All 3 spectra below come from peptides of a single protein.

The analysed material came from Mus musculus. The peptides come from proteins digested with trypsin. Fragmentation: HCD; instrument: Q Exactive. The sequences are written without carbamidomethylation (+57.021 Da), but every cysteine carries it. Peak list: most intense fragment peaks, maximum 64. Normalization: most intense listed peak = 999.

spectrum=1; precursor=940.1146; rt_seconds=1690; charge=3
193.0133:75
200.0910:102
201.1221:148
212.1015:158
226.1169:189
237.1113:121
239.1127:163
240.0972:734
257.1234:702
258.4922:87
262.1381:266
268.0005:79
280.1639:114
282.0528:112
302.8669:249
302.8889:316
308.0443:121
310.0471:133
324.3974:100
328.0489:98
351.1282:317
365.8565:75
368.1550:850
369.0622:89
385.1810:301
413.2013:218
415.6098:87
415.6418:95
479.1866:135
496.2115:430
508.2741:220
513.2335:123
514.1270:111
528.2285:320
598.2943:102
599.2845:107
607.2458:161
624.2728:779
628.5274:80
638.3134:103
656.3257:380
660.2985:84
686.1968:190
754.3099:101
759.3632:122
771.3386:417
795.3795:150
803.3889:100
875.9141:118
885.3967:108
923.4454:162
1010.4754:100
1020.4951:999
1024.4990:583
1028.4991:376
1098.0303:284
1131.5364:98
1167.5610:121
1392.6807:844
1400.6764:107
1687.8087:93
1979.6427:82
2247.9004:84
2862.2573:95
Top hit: [Gln->pyro-Glu]-QQQQQFPSLDDKPQFPGASAEFVDK
Probability correct: 0.99
Other possibilities: n/a
Ion assignments: 201.1221 (int. SL); 212.1015 (a2); 226.1169 (int. PQ); 240.0972 (b2); 257.1234 (int. QQ); 262.1381 (y2); 351.1282 (b3-NH3); 368.1550 (b3); 385.1810 (int. QQQ); 413.2013 (int. PSLD); 479.1866 (b4-NH3); 496.2115 (b4); 508.2741 (y4); 528.2285 (int. PSLDD); 598.2943 (int. PQFPGA); 607.2458 (b5-NH3); 624.2728 (b5); 656.3257 (int. PSLDDK); 754.3099 (b6-NH3); 771.3386 (b6); 795.3795 (y7); 875.9141 (y16^2); 923.4454 (y9); 1020.4951 (y10); 1024.4990 (y19^2); 1098.0303 (y20^2); 1167.5610 (y11); 1392.6807 (y13)

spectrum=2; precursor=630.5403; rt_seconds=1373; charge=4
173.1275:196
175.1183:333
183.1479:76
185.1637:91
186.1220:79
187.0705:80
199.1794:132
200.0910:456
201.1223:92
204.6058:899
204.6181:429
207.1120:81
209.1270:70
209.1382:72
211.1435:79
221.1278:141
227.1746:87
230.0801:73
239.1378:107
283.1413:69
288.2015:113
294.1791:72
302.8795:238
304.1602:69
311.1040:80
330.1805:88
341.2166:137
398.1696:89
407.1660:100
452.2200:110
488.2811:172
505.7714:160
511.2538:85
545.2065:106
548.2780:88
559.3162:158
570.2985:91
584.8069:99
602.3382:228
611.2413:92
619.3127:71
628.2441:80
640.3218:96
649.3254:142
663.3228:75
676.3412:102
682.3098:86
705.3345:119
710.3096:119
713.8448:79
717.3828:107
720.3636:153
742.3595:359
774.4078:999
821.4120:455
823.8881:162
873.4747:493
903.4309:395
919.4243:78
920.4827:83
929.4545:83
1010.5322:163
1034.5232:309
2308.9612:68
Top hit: ISFYM[Oxidation]TNYGEEGTHVGSAAALER
Probability correct: 0.99
Other possibilities: n/a
Ion assignments: 173.1275 (a2); 175.1183 (y1); 201.1223 (b2); 209.1270 (y3^2); 304.1602 (y2); 330.1805 (b3-H2O); 398.1696 (int. SFY); 488.2811 (y4); 505.7714 (y10^2); 511.2538 (b4); 545.2065 (int. SFYM[Oxidation]); 559.3162 (y5); 584.8069 (y12^2); 640.3218 (y13-H2O^2); 649.3254 (y13^2); 705.3345 (y14-NH3^2); 713.8448 (y14^2); 717.3828 (y7); 742.3595 (y15^2); 774.4078 (y8); 823.8881 (y16^2); 873.4747 (y9); 1010.5322 (y10)

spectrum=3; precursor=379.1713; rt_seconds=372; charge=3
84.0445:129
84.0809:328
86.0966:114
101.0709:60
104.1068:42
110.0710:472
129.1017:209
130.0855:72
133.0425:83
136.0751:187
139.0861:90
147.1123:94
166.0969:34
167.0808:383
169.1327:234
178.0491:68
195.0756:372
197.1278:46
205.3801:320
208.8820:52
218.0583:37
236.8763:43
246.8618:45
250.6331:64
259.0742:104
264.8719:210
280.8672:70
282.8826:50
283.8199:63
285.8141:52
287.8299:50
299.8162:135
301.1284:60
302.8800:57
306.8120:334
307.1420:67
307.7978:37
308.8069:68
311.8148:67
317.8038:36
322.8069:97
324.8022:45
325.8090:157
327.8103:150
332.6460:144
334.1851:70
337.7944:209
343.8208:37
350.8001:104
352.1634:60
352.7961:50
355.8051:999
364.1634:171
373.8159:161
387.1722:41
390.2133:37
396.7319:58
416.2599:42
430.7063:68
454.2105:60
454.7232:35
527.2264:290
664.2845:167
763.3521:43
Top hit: QM[Oxidation]PVHYGCK
Probability correct: 0.99
Other possibilities: n/a
Ion assignments: 84.0445 (imm. Q-NH3); 84.0809 (imm. K-NH3); 101.0709 (a1); 110.0710 (imm. H); 129.1017 (y1-H2O); 130.0855 (y1-NH3); 133.0425 (imm. C(cam)); 136.0751 (imm. Y); 147.1123 (y1); 259.0742 (b2-NH3); 307.1420 (y2); 332.6460 (y5^2); 334.1851 (int. PVH); 364.1634 (y3); 430.7063 (y7^2); 454.2105 (b4-H2O); 527.2264 (y4); 664.2845 (y5); 763.3521 (y6)

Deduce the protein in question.
2-oxoisovalerate dehydrogenase subunit alpha, mitochondrial (Bckdha, P50136).

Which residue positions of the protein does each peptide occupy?
QQQQQFPSLDDKPQFPGASAEFVDK (37-61), ISFYMTNYGEEGTHVGSAAALER (125-147), QMPVHYGCK (187-195).

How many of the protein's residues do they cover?
Sequence coverage is 13% (57 of 442 residues).